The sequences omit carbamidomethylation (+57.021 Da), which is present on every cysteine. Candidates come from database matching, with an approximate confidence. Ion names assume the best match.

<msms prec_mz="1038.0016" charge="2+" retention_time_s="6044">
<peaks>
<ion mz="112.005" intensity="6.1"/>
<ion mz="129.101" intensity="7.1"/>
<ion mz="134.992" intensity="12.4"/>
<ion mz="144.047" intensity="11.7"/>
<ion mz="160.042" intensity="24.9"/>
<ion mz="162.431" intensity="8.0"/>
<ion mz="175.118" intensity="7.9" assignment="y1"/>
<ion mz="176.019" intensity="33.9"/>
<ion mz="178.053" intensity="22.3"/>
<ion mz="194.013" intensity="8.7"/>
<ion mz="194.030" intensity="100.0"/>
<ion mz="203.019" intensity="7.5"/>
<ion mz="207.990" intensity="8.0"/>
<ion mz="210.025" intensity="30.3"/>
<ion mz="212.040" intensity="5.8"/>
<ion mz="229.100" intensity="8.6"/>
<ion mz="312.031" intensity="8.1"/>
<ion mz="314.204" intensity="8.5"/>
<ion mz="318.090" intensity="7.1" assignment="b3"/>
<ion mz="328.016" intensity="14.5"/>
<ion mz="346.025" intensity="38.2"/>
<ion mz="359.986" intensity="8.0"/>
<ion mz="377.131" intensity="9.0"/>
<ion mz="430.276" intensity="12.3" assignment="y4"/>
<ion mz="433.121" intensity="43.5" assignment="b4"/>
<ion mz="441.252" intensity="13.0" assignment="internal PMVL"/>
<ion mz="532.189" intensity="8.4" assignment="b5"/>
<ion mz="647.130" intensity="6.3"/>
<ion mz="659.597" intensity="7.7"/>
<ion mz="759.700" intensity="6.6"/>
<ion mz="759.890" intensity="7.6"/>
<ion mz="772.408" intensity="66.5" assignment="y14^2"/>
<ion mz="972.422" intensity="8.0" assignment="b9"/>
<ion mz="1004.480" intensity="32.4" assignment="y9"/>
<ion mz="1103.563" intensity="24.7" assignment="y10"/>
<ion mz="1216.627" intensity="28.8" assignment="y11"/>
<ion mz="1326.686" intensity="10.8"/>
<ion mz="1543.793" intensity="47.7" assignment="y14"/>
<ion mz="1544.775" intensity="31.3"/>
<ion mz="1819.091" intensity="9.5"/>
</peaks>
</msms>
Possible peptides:
1. DSDDVPMVLVGNKCDLAAR - fairly confident
Modifications: only the fixed ones | Formula: C85H143N25O31S2 | Calculated monoisotopic mass: 2073.9823 Da | Precursor error: +3.0 ppm | Explained intensity: 39% | Cleavages seen: 8 of 18 | Protein: GTPase HRas (HRAS, P01112) | Protein's organism: Homo sapiens | Measured neutral mass: 2073.989 Da | Residues the ladder does not order: D1-D3, P6-V8, G11-D15, L16-A18

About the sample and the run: The material is from Homo sapiens. UPS1 standard protein mixture spiked at 100, 300 or 600 fmol; shotgun LC-MS/MS on a Q Exactive. The sample: material: UPS1 protein standard spike-in; dose: 600 fmol UPS1; method: Q Exactive shotgun LC-MS/MS. The peptides come from proteins digested with trypsin. Fragmentation type: HCD.